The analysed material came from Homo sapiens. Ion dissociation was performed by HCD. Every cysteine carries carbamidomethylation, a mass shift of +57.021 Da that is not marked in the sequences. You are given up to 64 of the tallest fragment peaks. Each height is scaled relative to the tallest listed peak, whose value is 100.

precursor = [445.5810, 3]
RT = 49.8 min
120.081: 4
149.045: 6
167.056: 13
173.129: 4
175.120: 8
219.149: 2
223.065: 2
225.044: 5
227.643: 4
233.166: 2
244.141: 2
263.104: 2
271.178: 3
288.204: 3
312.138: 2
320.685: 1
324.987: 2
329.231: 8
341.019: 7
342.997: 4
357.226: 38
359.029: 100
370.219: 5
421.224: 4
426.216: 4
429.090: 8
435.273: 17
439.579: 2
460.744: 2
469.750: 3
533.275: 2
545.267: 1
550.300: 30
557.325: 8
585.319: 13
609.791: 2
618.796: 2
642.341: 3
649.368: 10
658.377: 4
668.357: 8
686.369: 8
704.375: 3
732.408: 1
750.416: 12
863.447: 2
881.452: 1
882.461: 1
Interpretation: RSIPMTVDFIR
Assignment confidence: high, 99%
Mods: none
Monoisotopic mass: 1333.7176 Da
Mass error: +2.6 ppm
Explained intensity: 50%
Backbone bonds with an ion: 9 of 10
From protein: Hypoxanthine-guanine phosphoribosyltransferase (HPRT1, P00492)
Species: Homo sapiens
Stretches of unproven order: R1-S2
Matched peaks: 175.120: y1 | 288.204: y2 | 435.273: y3 | 550.300: y4 | 649.368: y5 | 750.416: y6 | 881.452: y7 | 244.141: b2 | 357.226: b3 | 227.643: b4^2 | 585.319: b5 | 686.369: b6 | 271.178: y2-NH3 | 533.275: y4-NH3 | 732.408: y6-H2O | 863.447: y7-H2O | 668.357: b6-H2O | 882.461: b8-H2O | 329.231: a3 | 557.325: a5 | 658.377: a6 | 439.579: parent-H2O^3 | 263.104: internal DF | 120.081: immonium F